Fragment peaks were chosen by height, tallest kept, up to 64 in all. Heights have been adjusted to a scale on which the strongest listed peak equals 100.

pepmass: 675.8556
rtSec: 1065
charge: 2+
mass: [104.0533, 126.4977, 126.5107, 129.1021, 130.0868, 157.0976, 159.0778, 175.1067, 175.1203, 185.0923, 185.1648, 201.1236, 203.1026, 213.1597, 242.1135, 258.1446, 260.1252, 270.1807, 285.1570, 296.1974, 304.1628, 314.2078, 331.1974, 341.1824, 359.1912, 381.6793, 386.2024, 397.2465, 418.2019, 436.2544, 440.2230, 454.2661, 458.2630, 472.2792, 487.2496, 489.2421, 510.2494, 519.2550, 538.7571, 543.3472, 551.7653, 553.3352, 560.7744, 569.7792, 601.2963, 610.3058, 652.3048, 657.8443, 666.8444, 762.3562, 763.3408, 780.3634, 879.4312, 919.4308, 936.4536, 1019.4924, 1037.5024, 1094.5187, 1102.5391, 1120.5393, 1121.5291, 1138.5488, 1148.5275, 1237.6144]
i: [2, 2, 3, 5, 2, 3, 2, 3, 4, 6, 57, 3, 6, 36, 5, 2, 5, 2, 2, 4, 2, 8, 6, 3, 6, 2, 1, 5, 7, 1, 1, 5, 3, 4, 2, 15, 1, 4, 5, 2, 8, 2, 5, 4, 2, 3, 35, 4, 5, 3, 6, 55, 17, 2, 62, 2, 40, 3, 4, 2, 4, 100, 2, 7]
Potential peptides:
- IVTTGVQYANER (0.99)
Modifications: none
Matched intensity: 91%
Source protein: Butyryl-CoA dehydrogenase (Celly_2543, F0RIL6)
Taxon: Cellulophaga lytica
Measured neutral mass: 1349.697 Da
Order not shown by the fragments: none
Interpreted peaks: y1 175.1203, y2 304.1628, y3 418.2019, y4 489.2421, y5 652.3048, y6 780.3634, y7 879.4312, y7(2+) 440.2230, y8 936.4536, y9 1037.5024, y9(2+) 519.2550, y10 1138.5488, y10(2+) 569.7792, y11 1237.6144, b2 213.1597, b3 314.2078, b5 472.2792, y6-H2O 762.3562, y6-NH3 763.3408, y6-H2O(2+) 381.6793, y8-NH3 919.4308, y9-H2O 1019.4924, y9-H2O(2+) 510.2494, y10-H2O 1120.5393, y10-NH3 1121.5291, y10-H2O(2+) 560.7744, y11-H2O(2+) 610.3058, b3-H2O 296.1974, b4-H2O 397.2465, b5-H2O 454.2661, b6-H2O 553.3352, a2 185.1648, parent-H2O(2+) 666.8444, int GV-CO 129.1021, int GV 157.0976, int TG 159.0778, int TT-CO 175.1067, int TT-H2O 185.0923, int VT 201.1236, int TT 203.1026, int TTG-H2O 242.1135, int TGV 258.1446, int TTG 260.1252, int GVQ 285.1570, int VTTG 359.1912, int TGVQ 386.2024

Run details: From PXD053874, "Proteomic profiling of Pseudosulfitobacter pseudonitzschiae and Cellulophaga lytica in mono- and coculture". Species in the dataset: Cellulophaga lytica and Pseudosulfitobacter pseudonitzschiae. Recorded for this sample: material: cells from agar colonies; medium: RMAR agar (1.2% agar). The protein sample was treated with trypsin for digestion. Which instrument and fragmentation? Orbitrap Exploris 480 and HCD.